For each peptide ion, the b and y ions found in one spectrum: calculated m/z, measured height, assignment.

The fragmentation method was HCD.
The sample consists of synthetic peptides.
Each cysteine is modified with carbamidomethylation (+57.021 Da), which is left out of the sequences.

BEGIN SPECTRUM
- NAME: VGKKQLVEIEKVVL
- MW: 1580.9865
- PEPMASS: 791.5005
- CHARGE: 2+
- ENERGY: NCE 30
Peak,Mass,int,annotation
1,231.170,10,y2
2,285.192,13,b3
3,562.837,11,b10++
4,626.885,50,b11++
5,654.430,15,b6
6,676.419,100,b12++
7,725.953,98,b13++
8,753.498,15,b7
9,995.625,19,b9
10,1124.667,28,b10
END SPECTRUM

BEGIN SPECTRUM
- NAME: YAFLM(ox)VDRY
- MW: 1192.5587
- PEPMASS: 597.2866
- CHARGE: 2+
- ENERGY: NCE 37
Peak,Mass,int,annotation
1,182.081,47,y1
2,235.108,100,b2
3,338.182,59,y2
4,350.160,2,y5++
5,382.176,16,b3
6,406.702,7,y6++
7,453.209,27,y3
8,480.236,1,y7++
9,495.260,1,b4
10,552.278,58,y4
11,699.313,68,y5
12,812.397,35,y6
13,959.466,18,y7
14,1030.503,10,y8
END SPECTRUM

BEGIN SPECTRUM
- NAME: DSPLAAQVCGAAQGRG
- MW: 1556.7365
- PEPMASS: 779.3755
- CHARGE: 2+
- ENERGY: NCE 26
Peak,Mass,int,annotation
1,289.162,16,y3
2,300.119,9,b3
3,413.203,23,b4
4,417.220,14,y4
5,484.240,35,b5
6,488.258,12,y5
7,555.277,19,b6
8,559.295,3,y6
9,573.278,21,y12++
10,616.316,26,y7
11,678.346,100,y14++
12,683.336,11,b7
13,721.862,5,y15++
14,741.860,3,b15++
15,776.347,69,y8
16,782.404,15,b8
17,875.415,47,y9
18,942.435,4,b9
19,1003.474,49,y10
20,1074.511,57,y11
21,1145.548,34,y12
22,1258.632,5,y13
END SPECTRUM

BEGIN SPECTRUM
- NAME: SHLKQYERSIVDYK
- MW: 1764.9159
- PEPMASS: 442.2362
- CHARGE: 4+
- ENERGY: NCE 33
Peak,Mass,int,annotation
1,147.113,46,y1
2,225.098,82,b2
3,233.642,2,b4++
4,262.639,1,y4++
5,297.672,4,b5++
6,310.176,100,y2
7,319.181,1,y5++
8,338.182,33,b3
9,348.186,4,b8+++
10,377.196,7,b9+++
11,379.203,1,b6++
12,414.891,4,b10+++
13,425.203,13,y3
14,440.748,2,y7++
15,447.914,1,b11+++
16,466.277,5,b4
17,476.921,3,y11+++
18,486.256,12,b12+++
19,505.269,4,y8++
20,514.616,2,y12+++
21,521.775,5,b8++
22,524.271,6,y4
23,560.302,6,y13+++
24,565.291,12,b9++
25,586.801,13,y9++
26,594.336,2,b5
27,621.833,16,b10++
28,637.356,1,y5
29,650.830,7,y10++
30,671.367,3,b11++
31,714.878,3,y11++
32,728.881,6,b12++
END SPECTRUM

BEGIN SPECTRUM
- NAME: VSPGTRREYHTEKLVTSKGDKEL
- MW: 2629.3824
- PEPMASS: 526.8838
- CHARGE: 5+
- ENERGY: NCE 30
Peak,Mass,int,annotation
1,132.102,49,y1
2,187.108,57,b2
3,345.195,11,y6++
4,388.711,16,y7++
5,439.235,26,y8++
6,442.241,18,b8++
7,483.272,14,y13+++
8,488.769,23,y9++
9,504.266,34,y4
10,514.599,22,b13+++
11,545.311,20,y10++
12,552.294,39,b14+++
13,561.288,100,y5
14,583.312,16,y15+++
15,585.316,21,b15+++
16,592.302,60,b10++
17,598.331,15,b6
18,609.359,23,y11++
19,626.327,26,y16+++
20,678.360,19,y17+++
21,689.383,23,y6
22,690.708,14,b18+++
23,707.347,29,b12++
24,748.057,11,b20+++
25,771.395,45,b13++
26,776.415,21,y7
27,877.463,35,y8
28,877.471,35,b15++
END SPECTRUM

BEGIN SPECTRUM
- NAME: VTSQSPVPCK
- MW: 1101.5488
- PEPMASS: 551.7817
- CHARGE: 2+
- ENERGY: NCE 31
Peak,Mass,int,annotation
1,147.113,11,y1
2,201.123,34,b2
3,288.155,1,b3
4,300.662,2,y5++
5,307.143,7,y2
6,344.178,1,y6++
7,404.196,100,y3
8,408.208,2,y7++
9,416.214,2,b4
10,451.724,3,y8++
11,502.247,4,y9++
12,503.246,9,b5
13,600.317,35,y5
14,687.349,39,y6
15,699.367,5,b7
16,815.408,7,y7
17,902.440,51,y8
18,1003.488,15,y9
END SPECTRUM

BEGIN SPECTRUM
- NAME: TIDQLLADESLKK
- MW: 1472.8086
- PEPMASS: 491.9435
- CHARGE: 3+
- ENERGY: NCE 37
Peak,Mass,int,annotation
1,147.113,22,y1
2,215.139,43,b2
3,238.166,1,y4++
4,275.208,40,y2
5,330.166,14,b3
6,360.200,4,y6++
7,388.292,13,y3
8,395.719,5,y7++
9,452.261,6,y8++
10,458.225,18,b4
11,475.324,29,y4
12,508.803,3,y9++
13,571.309,13,b5
14,604.366,34,y5
15,719.393,40,y6
16,755.430,1,b7
17,790.430,100,y7
18,903.515,60,y8
19,1016.599,28,y9
END SPECTRUM

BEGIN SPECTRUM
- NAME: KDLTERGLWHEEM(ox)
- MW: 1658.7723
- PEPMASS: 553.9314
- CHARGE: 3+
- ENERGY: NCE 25
Peak,Mass,int,annotation
1,166.053,72,y1
2,244.129,5,b2
3,295.096,10,y2
4,550.298,8,b9++
5,561.197,8,y4
6,618.828,26,b10++
7,683.349,26,b11++
8,708.832,31,y11++
9,747.870,54,b12++
10,766.346,100,y12++
END SPECTRUM

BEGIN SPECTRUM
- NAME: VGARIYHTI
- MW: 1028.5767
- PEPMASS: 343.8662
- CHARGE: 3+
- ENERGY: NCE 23
Peak,Mass,int,annotation
1,132.102,7,y1
2,233.150,15,y2
3,399.224,3,b7++
4,437.251,5,y7++
5,449.748,4,b8++
6,465.761,100,y8++
7,660.383,3,b6
END SPECTRUM

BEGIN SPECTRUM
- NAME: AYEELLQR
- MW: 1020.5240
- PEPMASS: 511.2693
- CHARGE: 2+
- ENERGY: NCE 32
Peak,Mass,int,annotation
1,175.119,42,y1
2,235.108,43,b2
3,303.178,13,y2
4,416.262,27,y3
5,529.346,32,y4
6,658.388,56,y5
7,787.431,100,y6
END SPECTRUM

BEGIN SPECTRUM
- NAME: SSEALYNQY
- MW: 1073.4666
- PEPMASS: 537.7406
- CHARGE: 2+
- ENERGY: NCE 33
Peak,Mass,int,annotation
1,175.071,7,b2
2,182.081,100,y1
3,304.114,7,b3
4,310.140,3,y2
5,375.151,14,b4
6,488.235,6,b5
7,900.410,3,y7
END SPECTRUM